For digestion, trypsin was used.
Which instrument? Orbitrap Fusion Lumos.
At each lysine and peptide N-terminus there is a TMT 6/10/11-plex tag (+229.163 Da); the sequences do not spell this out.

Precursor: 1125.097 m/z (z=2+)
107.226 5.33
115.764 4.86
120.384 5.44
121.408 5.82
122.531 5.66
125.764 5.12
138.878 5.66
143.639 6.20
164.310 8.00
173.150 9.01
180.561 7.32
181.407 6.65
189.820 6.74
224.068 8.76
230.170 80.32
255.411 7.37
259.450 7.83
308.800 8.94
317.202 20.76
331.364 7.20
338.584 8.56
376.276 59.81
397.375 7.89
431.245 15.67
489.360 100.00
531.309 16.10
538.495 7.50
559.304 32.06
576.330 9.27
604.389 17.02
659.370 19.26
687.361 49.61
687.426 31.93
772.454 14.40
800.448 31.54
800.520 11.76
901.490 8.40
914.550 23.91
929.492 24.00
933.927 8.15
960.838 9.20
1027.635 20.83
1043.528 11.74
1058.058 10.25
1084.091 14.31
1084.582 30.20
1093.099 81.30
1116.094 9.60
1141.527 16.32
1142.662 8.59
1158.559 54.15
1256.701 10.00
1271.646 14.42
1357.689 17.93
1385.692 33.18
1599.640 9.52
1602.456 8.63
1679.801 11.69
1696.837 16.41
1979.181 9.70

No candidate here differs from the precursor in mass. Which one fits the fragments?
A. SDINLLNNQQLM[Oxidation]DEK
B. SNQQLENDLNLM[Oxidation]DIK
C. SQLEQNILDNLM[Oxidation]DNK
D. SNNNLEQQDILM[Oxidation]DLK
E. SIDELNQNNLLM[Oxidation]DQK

B.

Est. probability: 99%
Marked peaks: y1 = 376.276; y2 = 489.360; y3 = 604.389; b1 = 317.202; b2 = 431.245; b3 = 559.304; b4 = 687.361; b5 = 800.448; b6 = 929.492; b7 = 1043.528; b8 = 1158.559; b9 = 1271.646; b10 = 1385.692; y4-CH4SO = 687.426; y6-CH4SO = 914.550; y7-CH4SO = 1027.635; y8-CH4SO = 1142.662; y9-CH4SO = 1256.701; b8-NH3 = 1141.527; b13-CH4SO = 1696.837; a3 = 531.309; a4 = 659.370; a5 = 772.454; a6 = 901.490; a10 = 1357.689; prec-CH4SO++ = 1093.099; prec-H2O++ = 1116.094; cleaved tag = 230.170